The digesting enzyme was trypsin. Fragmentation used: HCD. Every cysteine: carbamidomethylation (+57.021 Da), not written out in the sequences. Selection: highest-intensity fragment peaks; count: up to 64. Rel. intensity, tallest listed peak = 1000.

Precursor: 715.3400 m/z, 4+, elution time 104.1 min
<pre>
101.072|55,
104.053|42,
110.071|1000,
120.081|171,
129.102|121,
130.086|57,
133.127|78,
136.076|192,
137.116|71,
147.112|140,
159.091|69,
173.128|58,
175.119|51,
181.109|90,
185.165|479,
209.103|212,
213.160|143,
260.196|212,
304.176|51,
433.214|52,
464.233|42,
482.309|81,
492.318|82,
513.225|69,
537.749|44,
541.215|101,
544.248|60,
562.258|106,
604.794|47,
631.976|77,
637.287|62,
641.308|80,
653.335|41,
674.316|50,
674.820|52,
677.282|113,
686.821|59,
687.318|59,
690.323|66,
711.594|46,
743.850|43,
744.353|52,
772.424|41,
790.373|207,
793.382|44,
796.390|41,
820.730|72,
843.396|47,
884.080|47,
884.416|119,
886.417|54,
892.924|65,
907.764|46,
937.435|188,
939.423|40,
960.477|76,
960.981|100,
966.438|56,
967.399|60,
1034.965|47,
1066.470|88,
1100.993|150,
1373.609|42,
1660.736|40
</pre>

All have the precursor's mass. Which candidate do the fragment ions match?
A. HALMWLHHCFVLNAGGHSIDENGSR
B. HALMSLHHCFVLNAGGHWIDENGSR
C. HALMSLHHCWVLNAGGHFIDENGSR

Answer: C

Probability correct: 99%
Peak identities: 104.05 is imm M, 110.07 is imm H, 120.08 is imm F, 159.09 is imm W, 175.12 is y(1), 181.11 is a(2), 185.17 is internal VL-CO, 209.10 is b(2), 213.16 is internal VL, 304.18 is b(3)-H2O, 433.21 is y(4), 464.23 is b(8)++, 537.75 is y(9)++, 544.25 is b(9)++, 562.26 is y(5), 637.29 is b(10)++, 641.31 is b(17)+++, 653.34 is b(6), 677.28 is y(6), 686.82 is b(11)++, 687.32 is y(13)++, 690.32 is b(18)+++, 743.85 is y(14)++, 744.35 is y(14)++ isotope, 790.37 is y(7), 793.38 is y(15)++, 884.08 is y(23)+++, 884.42 is b(16)-NH3++, 886.42 is y(16)++, 892.92 is b(16)++, 907.76 is y(24)+++, 937.44 is y(8), 966.44 is y(17)++, 1034.97 is y(18)++, 1373.61 is y(13)